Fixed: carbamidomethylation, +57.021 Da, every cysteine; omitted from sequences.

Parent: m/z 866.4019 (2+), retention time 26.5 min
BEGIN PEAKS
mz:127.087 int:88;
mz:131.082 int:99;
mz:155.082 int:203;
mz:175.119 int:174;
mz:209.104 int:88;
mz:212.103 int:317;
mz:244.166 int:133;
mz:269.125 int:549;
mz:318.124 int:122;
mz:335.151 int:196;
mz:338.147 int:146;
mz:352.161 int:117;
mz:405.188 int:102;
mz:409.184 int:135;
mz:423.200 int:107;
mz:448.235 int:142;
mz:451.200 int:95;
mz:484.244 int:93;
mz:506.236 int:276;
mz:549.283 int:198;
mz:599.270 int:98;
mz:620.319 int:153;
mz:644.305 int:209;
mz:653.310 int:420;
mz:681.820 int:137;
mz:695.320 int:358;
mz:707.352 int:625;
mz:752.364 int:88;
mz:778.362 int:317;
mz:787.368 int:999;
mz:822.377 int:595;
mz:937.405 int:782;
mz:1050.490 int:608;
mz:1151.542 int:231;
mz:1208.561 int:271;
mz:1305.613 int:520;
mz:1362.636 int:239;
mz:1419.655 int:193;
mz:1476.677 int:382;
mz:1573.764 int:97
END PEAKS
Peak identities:
y1 +R 175.119
y2 +C 335.151
y3 +I 448.235
y4 +T 549.283
y5 +A 620.319
y6 +S 707.352
y7 +D 822.377
y8 +D 937.405
y9 +L 1050.490
y10 +T 1151.542
y11 +G 1208.561
y12 +P 1305.613
y12²⁺ 653.310
y13 +G 1362.636
y13²⁺ 681.820
y14 +G 1419.655
y15 +G 1476.677
y16²⁺ +P 787.368
y2-NH3 318.124
y12-H2O²⁺ 644.305
y16-H2O²⁺ 778.362
b5-H2O 352.161
b6-H2O 409.184
b7-H2O 506.236
a2 131.082
int PG-CO 127.087
int PG 155.082
int PGG 212.103
int PGGG 269.125
int PGGGPG 423.200
int PGTLD 484.244
int PGTLDD 599.270
Likeliest peptide: SAPGGGPGTLDDSATICR (99%)
Molecular formula: C69H114N22O28S; Monoisotopic mass: 1730.7894 Da; Mass error: -0.1 ppm; Share of listed intensity explained: 90%; Source protein: Transcription intermediary factor 1-beta (TRIM28, Q13263); Position in protein: 612-629

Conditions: Material from Homo sapiens was analysed. Fragmentation was done with HCD.